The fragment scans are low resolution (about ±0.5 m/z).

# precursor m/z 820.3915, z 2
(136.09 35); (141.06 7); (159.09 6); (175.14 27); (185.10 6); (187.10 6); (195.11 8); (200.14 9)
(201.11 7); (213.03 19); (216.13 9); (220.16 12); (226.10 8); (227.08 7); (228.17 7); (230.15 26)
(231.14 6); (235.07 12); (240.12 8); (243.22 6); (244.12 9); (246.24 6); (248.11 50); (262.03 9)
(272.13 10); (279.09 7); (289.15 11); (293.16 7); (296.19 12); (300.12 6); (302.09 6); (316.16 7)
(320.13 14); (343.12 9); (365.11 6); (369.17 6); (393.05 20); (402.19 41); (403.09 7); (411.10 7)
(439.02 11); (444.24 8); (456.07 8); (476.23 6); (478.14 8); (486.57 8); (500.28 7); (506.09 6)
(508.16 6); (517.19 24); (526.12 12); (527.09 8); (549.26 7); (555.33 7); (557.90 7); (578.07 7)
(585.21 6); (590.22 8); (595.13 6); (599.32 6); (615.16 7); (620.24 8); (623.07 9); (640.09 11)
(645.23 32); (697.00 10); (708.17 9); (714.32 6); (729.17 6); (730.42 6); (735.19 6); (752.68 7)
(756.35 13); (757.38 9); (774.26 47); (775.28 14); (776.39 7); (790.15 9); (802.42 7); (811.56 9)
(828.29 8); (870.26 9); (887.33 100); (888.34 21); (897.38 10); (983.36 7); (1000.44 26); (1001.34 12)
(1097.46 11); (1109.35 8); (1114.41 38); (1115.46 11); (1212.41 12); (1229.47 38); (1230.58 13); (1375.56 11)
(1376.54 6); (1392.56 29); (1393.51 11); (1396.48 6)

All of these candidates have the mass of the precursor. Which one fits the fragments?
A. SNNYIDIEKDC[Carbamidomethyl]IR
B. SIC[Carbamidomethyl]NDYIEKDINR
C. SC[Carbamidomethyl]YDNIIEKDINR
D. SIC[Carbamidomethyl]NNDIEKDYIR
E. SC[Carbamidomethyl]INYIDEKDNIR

Answer: C

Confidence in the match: confident
Peaks accounted for: imm Y at 136.09; y1 at 175.14; b2 at 248.11; y2 at 289.15; b3-H2O at 393.05; y3 at 402.19; y3 13C at 403.09; b3 at 411.10; y7(2+) at 444.24; b4-H2O at 508.16; y4 at 517.19; b4 at 526.12; y10(2+) at 615.16; b5-NH3 at 623.07; b5 at 640.09; y5 at 645.23; y11(2+) at 697.00; b6-H2O at 735.19; y6 at 774.26; y6 13C at 775.28; precursor-H2O(2+) at 811.56; y7 at 887.33; y7 13C at 888.34; y8-NH3 at 983.36; y8 at 1000.44; y8 13C at 1001.34; y9-NH3 at 1097.46; y9 at 1114.41; y9 13C at 1115.46; y10 at 1229.47; y10 13C at 1230.58; y11-NH3 at 1375.56; y11-NH3 13C at 1376.54; y11 at 1392.56; y11 13C at 1393.51